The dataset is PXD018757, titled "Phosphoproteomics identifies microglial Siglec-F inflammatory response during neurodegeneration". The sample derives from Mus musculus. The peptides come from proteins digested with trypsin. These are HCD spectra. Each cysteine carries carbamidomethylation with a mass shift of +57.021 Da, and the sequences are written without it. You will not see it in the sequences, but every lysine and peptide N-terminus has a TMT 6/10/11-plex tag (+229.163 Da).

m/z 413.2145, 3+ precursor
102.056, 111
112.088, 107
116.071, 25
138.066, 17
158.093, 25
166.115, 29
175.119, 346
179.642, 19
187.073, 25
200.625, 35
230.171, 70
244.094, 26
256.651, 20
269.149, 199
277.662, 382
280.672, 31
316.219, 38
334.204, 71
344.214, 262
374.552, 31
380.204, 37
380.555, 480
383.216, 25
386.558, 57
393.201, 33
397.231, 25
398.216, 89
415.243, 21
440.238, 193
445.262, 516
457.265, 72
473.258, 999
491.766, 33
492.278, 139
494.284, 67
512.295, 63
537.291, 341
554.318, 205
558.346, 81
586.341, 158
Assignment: GGELPGS[+79.9663]RR (prob. 99%)
Molecular formula: C45[13C]4H86N16[15N]O18P; Order not fixed by the main ion series: G1-G2, P5-S7
Fragment matches:
mz,ion
102.056,immonium E
112.088,immonium R-NH3
158.093,y1-NH3
166.115,y2^2+
175.119,y1
187.073,int GE
200.625,y3-H3PO4^2+
230.171,tag ion
277.662,y5-H3PO4^2+
316.219,a2
334.204,y6-H3PO4^2+
344.214,b2
380.555,precursor-H3PO4^3+
445.262,a3
457.265,y4-H3PO4
473.258,b3
554.318,y5-H3PO4
558.346,a4
586.341,b4